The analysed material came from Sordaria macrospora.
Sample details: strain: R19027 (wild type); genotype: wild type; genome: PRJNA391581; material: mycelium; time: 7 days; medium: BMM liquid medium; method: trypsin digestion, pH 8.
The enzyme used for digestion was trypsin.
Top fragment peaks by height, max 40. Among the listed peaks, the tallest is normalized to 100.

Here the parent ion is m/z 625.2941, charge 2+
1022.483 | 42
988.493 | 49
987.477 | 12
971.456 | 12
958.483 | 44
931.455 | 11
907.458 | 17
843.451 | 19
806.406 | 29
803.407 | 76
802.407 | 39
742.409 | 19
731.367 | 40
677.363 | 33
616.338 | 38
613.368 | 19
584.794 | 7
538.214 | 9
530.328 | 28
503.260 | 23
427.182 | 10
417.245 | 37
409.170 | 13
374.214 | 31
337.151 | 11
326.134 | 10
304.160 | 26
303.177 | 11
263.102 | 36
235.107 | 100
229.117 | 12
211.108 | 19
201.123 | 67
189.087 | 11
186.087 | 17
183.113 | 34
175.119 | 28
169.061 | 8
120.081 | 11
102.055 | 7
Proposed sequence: DFGQADLEAGAR
Posterior probability: 99%
Chemical formula: C52H80N16O20; Monoisotopic mass: 1248.5735 Da; Error: +0.1 ppm; Cleavages seen: 8 of 11; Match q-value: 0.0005; Organism: Sordaria macrospora; Precursor neutral mass: 1248.574 Da; Specificity: one end was not made by the enzyme; Residues whose order the peaks leave open: D1-F2, G3-Q4, G10-A11
Explained peaks: 175.119 (y1), 303.177 (y3), 374.214 (y4), 503.260 (y5), 616.338 (y6), 731.367 (y7), 802.407 (y8), 987.477 (y10), 263.102 (b2), 235.107 (a2), 102.055 (E immonium), 120.081 (F immonium)